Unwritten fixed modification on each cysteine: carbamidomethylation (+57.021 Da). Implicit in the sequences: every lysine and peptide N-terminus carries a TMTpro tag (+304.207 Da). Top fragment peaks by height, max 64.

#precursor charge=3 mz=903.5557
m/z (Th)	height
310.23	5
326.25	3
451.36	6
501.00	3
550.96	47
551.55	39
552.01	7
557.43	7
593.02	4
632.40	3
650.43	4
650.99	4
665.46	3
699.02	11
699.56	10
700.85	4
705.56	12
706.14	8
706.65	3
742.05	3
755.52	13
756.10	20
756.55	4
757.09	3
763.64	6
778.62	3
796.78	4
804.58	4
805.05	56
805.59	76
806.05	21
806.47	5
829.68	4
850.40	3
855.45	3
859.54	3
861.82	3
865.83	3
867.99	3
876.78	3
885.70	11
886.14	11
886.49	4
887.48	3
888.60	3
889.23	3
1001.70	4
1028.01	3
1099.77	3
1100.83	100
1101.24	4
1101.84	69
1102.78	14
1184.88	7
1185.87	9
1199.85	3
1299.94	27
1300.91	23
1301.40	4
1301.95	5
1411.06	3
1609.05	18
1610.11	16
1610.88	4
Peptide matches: {"LVNQQLLADPLVPPQLTIK": "99%"}
PTMs: only the fixed ones
Mass error: -1.6 ppm
Backbone bonds with an ion: 8 of 18
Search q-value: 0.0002
From protein: NADH-ubiquinone oxidoreductase 75 kDa subunit, mitochondrial (NDUFS1, P28331)
Position in protein: 674-692
Observed mass: 2707.645 Da
Assigned peaks:
- y1, 451.36
- y7 2+, 550.96
- b9 2+, 650.43
- y3, 665.46
- b10 2+, 699.02
- y10 2+, 705.56
- b11 2+, 755.52
- y4, 778.62
- b12 2+, 805.05
- y7, 1100.83
- b8, 1184.88
- y8, 1199.85
- b9, 1299.94
- b9 isotope, 1300.91
- b12, 1609.05
- b12 isotope, 1610.11

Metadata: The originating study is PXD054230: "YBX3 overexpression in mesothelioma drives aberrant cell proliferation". Source species: Homo sapiens. Sample conditions: material: cultured cells; extract: OOPS interface (RNA-bound proteins); mixed conditions: mesothelioma patient-derived cell lines 7T, 8T, 13T and healthy primary control cells. For digestion, trypsin was used. Instrument: Orbitrap Fusion Lumos; fragmentation: CID. Fragment masses are of low resolution, good to about 0.5 m/z.